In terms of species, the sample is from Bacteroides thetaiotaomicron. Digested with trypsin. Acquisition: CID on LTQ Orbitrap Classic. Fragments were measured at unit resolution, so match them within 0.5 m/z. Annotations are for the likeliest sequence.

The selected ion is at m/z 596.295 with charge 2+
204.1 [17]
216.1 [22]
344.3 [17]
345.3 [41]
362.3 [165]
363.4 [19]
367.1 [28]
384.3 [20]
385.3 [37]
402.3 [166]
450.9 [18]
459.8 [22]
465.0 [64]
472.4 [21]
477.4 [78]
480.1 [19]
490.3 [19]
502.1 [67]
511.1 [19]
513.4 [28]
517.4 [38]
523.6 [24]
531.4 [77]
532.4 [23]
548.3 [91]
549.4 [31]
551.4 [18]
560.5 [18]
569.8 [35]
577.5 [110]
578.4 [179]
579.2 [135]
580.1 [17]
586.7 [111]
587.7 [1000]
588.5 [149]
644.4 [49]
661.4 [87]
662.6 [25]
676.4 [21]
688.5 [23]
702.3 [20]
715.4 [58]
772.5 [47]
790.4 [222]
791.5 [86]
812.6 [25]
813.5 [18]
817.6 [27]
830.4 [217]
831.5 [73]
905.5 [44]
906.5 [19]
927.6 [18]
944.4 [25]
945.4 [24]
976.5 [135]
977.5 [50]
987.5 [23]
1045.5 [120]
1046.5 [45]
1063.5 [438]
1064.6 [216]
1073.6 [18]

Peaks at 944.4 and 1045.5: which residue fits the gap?
The peaks are 101.1 apart, matching threonine (T) with residue mass 101.0.

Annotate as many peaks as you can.
587.7 [parent-H2O 2+], 1063.5 [y_10], 790.4 [y_7], 830.4 [b_8], 1064.6 [y_10 isotope], 402.3 [b_4], 362.3 [y_3], 976.5 [y_9], 1045.5 [b_10], 548.3 [y_5], 661.4 [y_6], 791.5 [y_7 isotope], 477.4 [y_4], 831.5 [b_8 isotope], 715.4 [b_7], 977.5 [y_9 isotope], 772.5 [y_7-H2O], 905.5 [y_8], 345.3 [y_3-NH3], 385.3 [b_4-NH3], 549.4 [y_5 isotope], 513.4 [b_5-H2O], 662.6 [y_6 isotope], 944.4 [b_9], 812.6 [b_8-H2O], 216.1 [b_2], 384.3 [b_4-H2O], 363.4 [y_3 isotope], 906.5 [y_8 isotope]

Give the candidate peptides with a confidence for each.
KSADELADNTK
Posterior probability: 0.99
Competing matches: none close

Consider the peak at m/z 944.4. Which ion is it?
That's b_9 at m/z 944.4, in other words the first 9 residues (KSADELADN), charge 1+.